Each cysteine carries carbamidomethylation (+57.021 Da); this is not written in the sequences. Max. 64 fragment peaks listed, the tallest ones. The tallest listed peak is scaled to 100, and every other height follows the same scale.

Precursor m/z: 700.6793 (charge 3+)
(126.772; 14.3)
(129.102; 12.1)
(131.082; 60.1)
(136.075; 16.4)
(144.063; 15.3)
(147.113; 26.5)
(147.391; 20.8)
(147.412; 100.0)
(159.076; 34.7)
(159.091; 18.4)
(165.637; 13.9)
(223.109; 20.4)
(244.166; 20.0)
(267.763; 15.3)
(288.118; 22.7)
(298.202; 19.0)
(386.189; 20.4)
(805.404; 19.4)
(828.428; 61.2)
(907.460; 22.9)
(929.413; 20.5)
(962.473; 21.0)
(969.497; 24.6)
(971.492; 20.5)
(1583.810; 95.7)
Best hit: SAESAAGTAADAKHSAIDALDK [0.60]; alternatively another sequence or form [0.40]
Fragment annotation: 147.11: y1; 969.50: y9; 1583.81: y16; 159.08: b2; 288.12: b3; 129.10: y1-H2O; 962.47: y20-H2O++; 131.08: a2

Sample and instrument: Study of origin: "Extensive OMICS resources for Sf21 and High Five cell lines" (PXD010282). The study covers Spodoptera frugiperda and Trichoplusia ni. Conditions of this sample: strain: High Five; material: cells; extract: tryptic peptides, high pH reversed-phase prefractionated; method: MaxQuant Andromeda peak list, HCD FTMS. Enzymatic digestion was performed using trypsin. Where isotope peaks gave a fragment's charge, it was converted to its singly charged m/z.